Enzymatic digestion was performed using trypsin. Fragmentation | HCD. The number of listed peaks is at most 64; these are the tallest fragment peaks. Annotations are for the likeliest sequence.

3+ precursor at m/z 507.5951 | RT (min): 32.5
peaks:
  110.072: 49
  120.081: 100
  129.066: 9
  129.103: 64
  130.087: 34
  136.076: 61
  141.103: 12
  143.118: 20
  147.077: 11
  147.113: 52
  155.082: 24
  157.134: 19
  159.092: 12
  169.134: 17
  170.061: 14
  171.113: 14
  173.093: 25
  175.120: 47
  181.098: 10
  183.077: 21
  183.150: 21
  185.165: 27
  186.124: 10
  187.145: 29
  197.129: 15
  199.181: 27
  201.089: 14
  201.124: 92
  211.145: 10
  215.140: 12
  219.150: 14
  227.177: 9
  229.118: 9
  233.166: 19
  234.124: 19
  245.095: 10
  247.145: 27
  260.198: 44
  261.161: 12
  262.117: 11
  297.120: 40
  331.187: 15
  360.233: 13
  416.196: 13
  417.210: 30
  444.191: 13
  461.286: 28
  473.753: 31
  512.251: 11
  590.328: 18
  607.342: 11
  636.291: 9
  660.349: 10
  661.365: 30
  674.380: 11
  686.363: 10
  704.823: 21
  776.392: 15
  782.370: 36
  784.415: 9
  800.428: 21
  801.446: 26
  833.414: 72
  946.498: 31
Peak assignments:
175.120: y1 +R
360.233: y3 +GK
461.286: y4 +T
590.328: y5 +E
661.365: y6 +A
331.187: y6++
776.392: y7 +D
833.414: y8 +G
417.210: y8++
946.498: y9 +L
473.753: y9++
201.089: b2 +EA
183.077: b2-H2O
297.120: b3-H2O
444.191: b4-H2O
173.093: a2
120.081: immonium F
Proposed peptides:
#1 EANFLLGDAETGKR: 99%
Modifications: none
Elemental formula: C65H105N19O23
Monoisotopic mass: 1519.7631 Da
Intensity explained: 35%
Backbone bonds with an ion: 9 of 13
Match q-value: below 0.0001
Precursor neutral mass: 1519.763 Da